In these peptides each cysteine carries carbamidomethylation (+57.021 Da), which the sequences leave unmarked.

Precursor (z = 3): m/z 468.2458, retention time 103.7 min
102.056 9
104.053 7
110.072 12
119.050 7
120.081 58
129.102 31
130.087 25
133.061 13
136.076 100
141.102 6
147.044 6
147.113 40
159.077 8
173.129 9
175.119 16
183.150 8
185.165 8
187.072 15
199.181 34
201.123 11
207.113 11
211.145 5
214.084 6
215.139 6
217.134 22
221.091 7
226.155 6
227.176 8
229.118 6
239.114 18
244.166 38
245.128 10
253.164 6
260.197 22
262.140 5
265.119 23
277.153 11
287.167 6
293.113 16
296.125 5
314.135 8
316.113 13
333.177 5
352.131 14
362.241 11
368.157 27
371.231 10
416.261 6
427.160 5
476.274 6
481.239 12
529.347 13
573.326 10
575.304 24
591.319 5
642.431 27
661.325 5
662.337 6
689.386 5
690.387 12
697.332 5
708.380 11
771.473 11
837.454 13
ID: THEIFSIGEELK
Est. probability: 99%
Modified residues: none
Calculated mass: 1401.7140 Da
Error: +1.1 ppm
Source protein: Phorbol-ester/DAG-type domain-containing protein (citk-1, Q9XVH4)
Residues: 161-172
Protein's organism: Caenorhabditis elegans
Measured neutral mass: 1401.716 Da
Assignments: immonium E = 102.06, immonium H = 110.07, immonium F = 120.08, y1-18 = 129.10, y1-17 = 130.09, y1 = 147.11, b2 = 239.11, y2 = 260.20, internal GEE = 316.11, b3 = 368.16, y3-18 = 371.23, b4 = 481.24, y5 = 575.30, b6-18 = 697.33

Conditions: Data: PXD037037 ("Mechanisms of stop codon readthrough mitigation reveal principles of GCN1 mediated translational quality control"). Species listed for the study: Caenorhabditis elegans and Homo sapiens. enzyme=trypsin. These are HCD spectra acquired on Q Exactive HF.